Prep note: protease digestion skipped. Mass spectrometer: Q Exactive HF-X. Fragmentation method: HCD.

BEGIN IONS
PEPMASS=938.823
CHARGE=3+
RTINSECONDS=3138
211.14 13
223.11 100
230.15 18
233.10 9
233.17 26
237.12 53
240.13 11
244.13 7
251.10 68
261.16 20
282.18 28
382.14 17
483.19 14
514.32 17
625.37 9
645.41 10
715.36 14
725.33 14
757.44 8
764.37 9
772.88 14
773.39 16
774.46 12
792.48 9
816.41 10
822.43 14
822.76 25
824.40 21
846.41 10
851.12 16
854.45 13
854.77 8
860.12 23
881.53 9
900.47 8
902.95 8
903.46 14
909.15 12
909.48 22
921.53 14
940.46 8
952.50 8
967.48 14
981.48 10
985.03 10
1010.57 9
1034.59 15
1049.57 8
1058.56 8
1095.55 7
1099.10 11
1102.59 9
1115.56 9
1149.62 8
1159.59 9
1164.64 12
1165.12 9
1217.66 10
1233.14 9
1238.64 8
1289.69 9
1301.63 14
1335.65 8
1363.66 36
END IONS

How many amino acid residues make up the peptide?
Residues: 23.

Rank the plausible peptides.
SYMTKNVKYADKDFLEKQKFIFA
Estimated probability: 0.99
Lower-ranked matches: nothing close

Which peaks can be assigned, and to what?
237.12 y2
625.37 y5
881.53 y7
1010.57 y8
757.44 y12++
1102.59 y18++
251.10 b2
382.14 b3
483.19 b4
725.33 b6
824.40 b7
952.50 b8
1115.56 b9
1301.63 b11
715.36 b12++
772.88 b13++
846.41 b14++
902.95 b15++
967.48 b16++
1095.55 b18++
1159.59 b19++
1233.14 b20++
1289.69 b21++
233.10 b2-H2O
764.37 b13-NH3++
223.11 a2
230.15 internal-TK
233.17 internal-FL-CO
244.13 internal-DK
261.16 internal-FL

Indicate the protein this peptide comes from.
Uncharacterized protein (HERILL_LOCUS7955, A0A7R8UQI8), residues 19 to 41.

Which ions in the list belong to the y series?
y2, y5, y7, y8, y12 and y18.

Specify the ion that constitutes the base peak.
At m/z 223.11 the ion is a2, which denotes the first 2 residues (SY), charge 1+, minus CO.